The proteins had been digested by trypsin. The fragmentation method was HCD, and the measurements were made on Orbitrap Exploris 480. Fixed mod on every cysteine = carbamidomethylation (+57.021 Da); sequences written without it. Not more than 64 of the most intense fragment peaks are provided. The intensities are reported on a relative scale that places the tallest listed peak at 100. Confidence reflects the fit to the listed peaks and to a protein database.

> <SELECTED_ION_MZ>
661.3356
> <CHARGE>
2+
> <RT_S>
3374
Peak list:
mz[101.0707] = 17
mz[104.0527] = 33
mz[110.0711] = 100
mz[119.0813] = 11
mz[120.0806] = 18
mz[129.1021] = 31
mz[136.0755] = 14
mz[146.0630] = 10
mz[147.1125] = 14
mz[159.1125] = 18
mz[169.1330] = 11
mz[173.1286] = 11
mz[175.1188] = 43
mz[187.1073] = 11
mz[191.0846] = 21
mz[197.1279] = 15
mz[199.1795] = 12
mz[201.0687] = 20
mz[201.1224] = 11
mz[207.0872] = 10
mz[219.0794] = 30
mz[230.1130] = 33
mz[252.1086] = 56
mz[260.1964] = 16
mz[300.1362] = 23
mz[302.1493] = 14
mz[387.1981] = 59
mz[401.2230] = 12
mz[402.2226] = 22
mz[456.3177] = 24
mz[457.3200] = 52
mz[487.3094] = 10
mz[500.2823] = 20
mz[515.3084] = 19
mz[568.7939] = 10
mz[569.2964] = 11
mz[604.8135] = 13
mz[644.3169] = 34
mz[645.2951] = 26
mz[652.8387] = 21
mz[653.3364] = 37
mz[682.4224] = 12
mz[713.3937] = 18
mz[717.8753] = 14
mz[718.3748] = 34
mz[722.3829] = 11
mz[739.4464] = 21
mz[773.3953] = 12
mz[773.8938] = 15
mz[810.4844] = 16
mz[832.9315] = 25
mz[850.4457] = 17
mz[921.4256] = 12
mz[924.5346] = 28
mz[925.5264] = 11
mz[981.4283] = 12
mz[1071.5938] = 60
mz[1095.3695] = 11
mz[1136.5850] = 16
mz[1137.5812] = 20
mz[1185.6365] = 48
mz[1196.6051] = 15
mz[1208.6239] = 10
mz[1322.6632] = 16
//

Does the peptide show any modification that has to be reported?
No modification to report.

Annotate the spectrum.
175.1188 y1
387.1981 y3
500.2823 y4
713.3937 y6
850.4457 y7
1136.5850 y10
568.7939 y10^2
101.0707 imm(Q)
110.0711 imm(H)
569.2964 y10^2 13C
1137.5812 y10 13C

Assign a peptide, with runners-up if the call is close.
NAGTQHNVIPDR
ID confidence: 0.99

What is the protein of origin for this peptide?
Acetylornithine deacetylase (argE, A0A6N2X457, Bacteroides intestinalis), residues 231 to 242 (not unique: other genes encoding it, 6).

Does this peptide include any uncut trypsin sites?
No, none.

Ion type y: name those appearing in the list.
y1, y3, y4, y6, y7 and y10.

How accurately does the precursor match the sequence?
The theoretical m/z is 661.3340, which gives an error of +2.4 ppm.